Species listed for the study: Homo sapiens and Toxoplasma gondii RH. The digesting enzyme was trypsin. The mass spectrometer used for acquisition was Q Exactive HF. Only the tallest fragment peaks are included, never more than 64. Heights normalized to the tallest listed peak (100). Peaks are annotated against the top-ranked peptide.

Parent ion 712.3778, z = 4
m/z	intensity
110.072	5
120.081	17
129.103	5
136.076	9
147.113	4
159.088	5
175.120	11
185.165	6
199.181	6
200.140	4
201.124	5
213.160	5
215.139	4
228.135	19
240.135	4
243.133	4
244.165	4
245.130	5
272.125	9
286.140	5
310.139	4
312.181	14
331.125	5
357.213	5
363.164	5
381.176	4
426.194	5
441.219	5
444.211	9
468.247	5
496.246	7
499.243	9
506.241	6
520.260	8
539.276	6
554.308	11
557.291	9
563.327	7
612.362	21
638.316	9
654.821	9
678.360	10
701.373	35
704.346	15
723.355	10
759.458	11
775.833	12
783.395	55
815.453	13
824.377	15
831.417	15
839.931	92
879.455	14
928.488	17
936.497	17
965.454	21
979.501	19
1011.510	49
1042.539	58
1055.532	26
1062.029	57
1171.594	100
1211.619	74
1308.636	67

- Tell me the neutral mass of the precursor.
  2845.482 Da, from (m/z − 1.00728) × 4.

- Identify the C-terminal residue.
  Arginine, symbol R.

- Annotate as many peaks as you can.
  175.120: y1 +R, 312.181: y2 +H, 441.219: y3 +E, 554.308: y4 +L, 701.373: y5 +F, 928.488: y7 +NL, 1042.539: y8 +N, 1171.594: y9 +E, 1308.636: y10 +H, 654.821: y10(2+), 704.346: y11(2+) +V, 783.395: y13(2+) +GT, 839.931: y14(2+) +I, 228.135: b2 +VQ, 499.243: b5 +VGD, 1055.532: b11, 831.417: y14-NH3(2+), 200.140: a2, 201.124: int TV, 215.139: int LT, 243.133: int LE, 272.125: int VGD, 286.140: int GDI, 331.125: int TGGD, 110.072: immonium H, 120.081: immonium F

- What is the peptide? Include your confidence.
  VQVGDILTGGDIIGTVHENNLFLEHR (prob. 0.99)